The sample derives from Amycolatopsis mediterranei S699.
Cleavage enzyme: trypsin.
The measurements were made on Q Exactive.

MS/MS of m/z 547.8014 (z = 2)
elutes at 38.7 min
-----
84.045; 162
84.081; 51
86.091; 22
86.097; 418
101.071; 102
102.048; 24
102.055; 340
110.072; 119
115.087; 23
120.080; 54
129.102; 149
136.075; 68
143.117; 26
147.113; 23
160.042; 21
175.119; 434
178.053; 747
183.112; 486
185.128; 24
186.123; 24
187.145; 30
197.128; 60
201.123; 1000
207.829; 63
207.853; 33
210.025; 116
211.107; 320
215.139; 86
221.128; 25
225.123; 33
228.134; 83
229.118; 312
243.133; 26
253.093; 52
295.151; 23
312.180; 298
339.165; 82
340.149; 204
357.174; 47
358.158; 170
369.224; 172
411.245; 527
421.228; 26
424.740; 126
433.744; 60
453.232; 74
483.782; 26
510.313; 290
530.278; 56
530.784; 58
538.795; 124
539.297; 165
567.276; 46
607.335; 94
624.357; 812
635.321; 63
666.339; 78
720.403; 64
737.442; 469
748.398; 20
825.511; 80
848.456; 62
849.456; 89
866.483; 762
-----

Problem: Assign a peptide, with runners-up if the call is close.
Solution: EVELNVVHR
Estimated confidence: near certain

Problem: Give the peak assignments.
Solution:
mz,ion
84.05,imm E-H2O
86.10,imm L/I
102.06,a1
110.07,imm H
175.12,y1
201.12,a2
211.11,b2-H2O
215.14,internal EL-CO
225.12,internal EL-H2O
228.13,internal LN
229.12,b2
243.13,internal EL
295.15,y2-NH3
312.18,y2
339.17,internal ELN-H2O
340.15,b3-H2O
357.17,internal ELN
358.16,b3
369.22,y6++
411.25,y3
424.74,y7-H2O++
433.74,y7++
453.23,b4-H2O
510.31,y4
538.80,parent-H2O++
539.30,parent-H2O++ isotope
567.28,b5-H2O
607.34,y5-NH3
624.36,y5
666.34,b6-H2O
737.44,y6
849.46,y7-NH3
866.48,y7

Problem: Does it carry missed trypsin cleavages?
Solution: None.

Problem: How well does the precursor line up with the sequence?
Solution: By calculation the m/z is 547.8013, which means an error of +0.2 ppm.

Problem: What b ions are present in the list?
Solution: b2 and b3.

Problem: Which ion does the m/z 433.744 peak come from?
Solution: The ion y7++ accounts for m/z 433.744: the last 7 residues (ELNVVHR), charge 2+.